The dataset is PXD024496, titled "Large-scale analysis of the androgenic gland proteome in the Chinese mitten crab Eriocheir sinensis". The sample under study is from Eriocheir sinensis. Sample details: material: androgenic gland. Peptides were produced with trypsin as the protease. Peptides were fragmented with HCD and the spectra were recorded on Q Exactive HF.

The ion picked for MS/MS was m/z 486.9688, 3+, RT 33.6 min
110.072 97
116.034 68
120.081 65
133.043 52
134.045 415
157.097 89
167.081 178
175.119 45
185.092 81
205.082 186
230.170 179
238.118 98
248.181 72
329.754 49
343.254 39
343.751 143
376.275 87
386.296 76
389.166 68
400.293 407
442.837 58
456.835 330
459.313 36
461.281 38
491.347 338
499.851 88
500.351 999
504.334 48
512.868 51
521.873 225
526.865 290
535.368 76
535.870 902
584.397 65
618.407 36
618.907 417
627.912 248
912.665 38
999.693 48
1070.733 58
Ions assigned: 116.034 -> y1-H2O, 134.045 -> y1, 157.097 -> int. PS-CO, 167.081 -> int. PS-H2O, 185.092 -> int. PS, 205.082 -> y2, 230.170 -> tag ion, 343.751 -> b2++, 389.166 -> y4, 400.293 -> b3++, 456.835 -> b4++, 491.347 -> b5-H2O++, 500.351 -> b5++, 526.865 -> b6-H2O++, 535.870 -> b6++, 584.397 -> b7++, 618.907 -> b8-H2O++, 627.912 -> b8++, 912.665 -> b4, 999.693 -> b5, 1070.733 -> b6
Suggested sequence: (tmt)-K(tmt)VIISAPSAD - 99%
Monoisotopic mass: 1457.8859 Da | Intensity explained: 81% | Bonds covered: 8 of 9 | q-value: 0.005 | Cleavage: one end was not made by the enzyme